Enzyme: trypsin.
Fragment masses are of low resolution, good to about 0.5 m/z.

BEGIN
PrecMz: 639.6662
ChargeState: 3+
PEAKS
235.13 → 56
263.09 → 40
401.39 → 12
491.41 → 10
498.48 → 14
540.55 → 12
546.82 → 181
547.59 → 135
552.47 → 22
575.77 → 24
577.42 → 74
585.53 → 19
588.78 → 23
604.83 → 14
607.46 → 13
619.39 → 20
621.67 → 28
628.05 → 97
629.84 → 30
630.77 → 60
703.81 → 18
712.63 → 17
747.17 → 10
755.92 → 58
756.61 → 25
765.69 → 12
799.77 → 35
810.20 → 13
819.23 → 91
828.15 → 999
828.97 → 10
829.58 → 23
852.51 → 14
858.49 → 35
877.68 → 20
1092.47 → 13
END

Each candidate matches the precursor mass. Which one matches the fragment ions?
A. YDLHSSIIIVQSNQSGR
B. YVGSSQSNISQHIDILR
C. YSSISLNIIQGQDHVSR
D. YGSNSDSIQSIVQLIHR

Select B (YVGSSQSNISQHIDILR). Ion types: b and y; matched: 3 for A, 11 for B, 4 for C and 3 for D.

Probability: 0.99
Marked peaks: a2 = 235.13, b2 = 263.09, y15+++ = 552.47, y13++ = 755.92, y14++ = 799.77, y15-H2O++ or y15-NH3++ = 819.23, y15++ = 828.15